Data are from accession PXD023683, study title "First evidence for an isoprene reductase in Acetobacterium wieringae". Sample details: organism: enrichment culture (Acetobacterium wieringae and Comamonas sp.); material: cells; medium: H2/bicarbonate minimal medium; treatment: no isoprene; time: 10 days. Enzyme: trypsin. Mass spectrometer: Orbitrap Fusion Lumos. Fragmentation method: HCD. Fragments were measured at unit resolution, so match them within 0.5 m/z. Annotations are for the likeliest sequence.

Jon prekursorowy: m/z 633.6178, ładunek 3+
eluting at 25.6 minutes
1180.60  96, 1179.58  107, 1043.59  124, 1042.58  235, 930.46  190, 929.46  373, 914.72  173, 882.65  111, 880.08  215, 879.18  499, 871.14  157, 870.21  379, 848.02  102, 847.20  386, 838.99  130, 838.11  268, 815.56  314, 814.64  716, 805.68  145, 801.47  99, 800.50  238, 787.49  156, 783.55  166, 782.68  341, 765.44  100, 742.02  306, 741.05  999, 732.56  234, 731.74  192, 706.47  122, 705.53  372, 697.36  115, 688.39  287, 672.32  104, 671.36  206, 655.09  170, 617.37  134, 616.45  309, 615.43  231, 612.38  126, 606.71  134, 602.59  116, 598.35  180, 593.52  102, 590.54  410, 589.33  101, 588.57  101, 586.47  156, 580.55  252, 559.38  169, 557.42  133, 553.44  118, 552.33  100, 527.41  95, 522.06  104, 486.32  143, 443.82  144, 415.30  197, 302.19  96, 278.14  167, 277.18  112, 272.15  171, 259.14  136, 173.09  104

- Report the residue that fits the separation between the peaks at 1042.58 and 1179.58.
  Gap: 137.00 | Match: histidine (H) | Residue mass: 137.06

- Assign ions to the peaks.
  741.05 y13^2+ | 814.64 y14^2+ | 879.18 y15^2+ | 590.54 y10^2+ | 929.46 y8 | 705.53 y12^2+ | 800.50 y7 | 1042.58 y9 | 671.36 y6 | 415.30 y3 | 930.46 y8 isotope | 914.72 y16^2+ | 272.15 b3 | 655.09 y11^2+ | 278.14 y2 | 486.32 y4 | 557.42 y5 | 1043.59 y9 isotope | 1179.58 y10 | 522.06 y9^2+ | 672.32 y6 isotope | 801.47 y7 isotope | 1180.60 y10 isotope

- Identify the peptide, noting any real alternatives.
  AAEM[Oxidation]ATEHLEENAAHMK 99%

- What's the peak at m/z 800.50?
  m/z 800.50: y7, the last 7 residues (ENAAHMK), charge 1+.